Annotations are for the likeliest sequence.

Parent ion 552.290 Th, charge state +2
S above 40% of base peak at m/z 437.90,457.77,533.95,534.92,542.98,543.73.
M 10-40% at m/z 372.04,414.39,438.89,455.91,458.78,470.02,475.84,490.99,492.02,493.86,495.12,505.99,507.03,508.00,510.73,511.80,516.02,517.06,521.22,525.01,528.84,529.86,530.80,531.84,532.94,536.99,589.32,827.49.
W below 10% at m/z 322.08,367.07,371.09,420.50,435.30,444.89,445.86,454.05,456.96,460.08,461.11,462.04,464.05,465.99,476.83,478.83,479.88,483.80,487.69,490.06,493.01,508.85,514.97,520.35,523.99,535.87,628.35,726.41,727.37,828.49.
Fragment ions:
y5 589.32
y6 +H 726.41
y7 +T 827.49
y7^2 414.39
b5 628.35
precursor-H2O^2 542.98
y7 13C 828.49
Sequences that fit:
1. FETHLETVK	95%
Chemical formula: C50H78N12O16; Matched intensity: 16%; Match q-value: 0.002; From protein: HAUS augmin-like complex subunit 2 (Haus2, Q9CQS9); Position in protein: 146-154; Organism: Mus musculus

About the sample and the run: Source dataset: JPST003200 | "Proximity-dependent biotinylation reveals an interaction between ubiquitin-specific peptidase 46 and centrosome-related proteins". Sample origin: Mus musculus. Sample conditions: strain: Neuro2a; material: cells; treatment: biotin; extract: streptavidin pull-down, SDS-PAGE gel slice, in-gel trypsin digest; method: nanoLC C18, LTQ-Orbitrap Velos Pro, data-dependent CID. enzyme=trypsin. Low-resolution MS/MS; allow 0.5 m/z on fragment masses.